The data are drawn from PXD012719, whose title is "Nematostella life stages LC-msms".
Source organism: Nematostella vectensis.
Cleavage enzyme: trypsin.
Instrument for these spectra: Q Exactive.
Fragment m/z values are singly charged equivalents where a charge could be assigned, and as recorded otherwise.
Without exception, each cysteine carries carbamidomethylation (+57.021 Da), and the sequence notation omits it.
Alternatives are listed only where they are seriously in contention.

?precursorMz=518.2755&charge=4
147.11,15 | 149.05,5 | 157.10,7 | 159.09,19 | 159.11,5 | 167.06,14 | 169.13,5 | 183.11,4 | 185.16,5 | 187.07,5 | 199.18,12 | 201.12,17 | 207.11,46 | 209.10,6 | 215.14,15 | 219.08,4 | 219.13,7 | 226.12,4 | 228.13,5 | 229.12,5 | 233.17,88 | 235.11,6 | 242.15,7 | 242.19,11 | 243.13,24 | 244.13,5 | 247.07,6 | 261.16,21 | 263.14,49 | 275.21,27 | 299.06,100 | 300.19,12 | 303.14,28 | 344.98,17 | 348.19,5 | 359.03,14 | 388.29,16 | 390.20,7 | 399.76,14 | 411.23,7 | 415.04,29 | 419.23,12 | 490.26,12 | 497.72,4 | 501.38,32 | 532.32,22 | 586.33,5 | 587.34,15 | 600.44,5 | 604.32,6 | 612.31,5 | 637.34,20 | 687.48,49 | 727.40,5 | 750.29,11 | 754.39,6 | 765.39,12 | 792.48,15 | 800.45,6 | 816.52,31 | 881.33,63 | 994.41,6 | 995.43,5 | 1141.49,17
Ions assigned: [(147.11, "y1 +K"), (275.21, "y2 +K"), (388.29, "y3 +I"), (501.38, "y4 +L"), (600.44, "y5 +V"), (687.48, "y6 +S"), (816.52, "y7 +E"), (587.34, "y10 2+ +EDI"), (261.16, "b2 +FI"), (1141.49, "b9"), (399.76, "y7-H2O 2+"), (233.17, "a2"), (300.19, "internal-SVL")]
Peptide: FIMDKFDEDIESVLIKK
P(correct): 0.99
Mods: none
Theoretical neutral mass: 2069.0755 Da
Mass error: -1.2 ppm
Bond coverage: 10 of 16
Source protein: Saposin B-type domain-containing protein (NEMVEDRAFT_v1g238751, A7RJI4)
Location: 91-107
Organism: Nematostella vectensis
Neutral mass: 2069.073 Da
Residues whose order the peaks leave open: F1-I2, M3-D7, E8-D9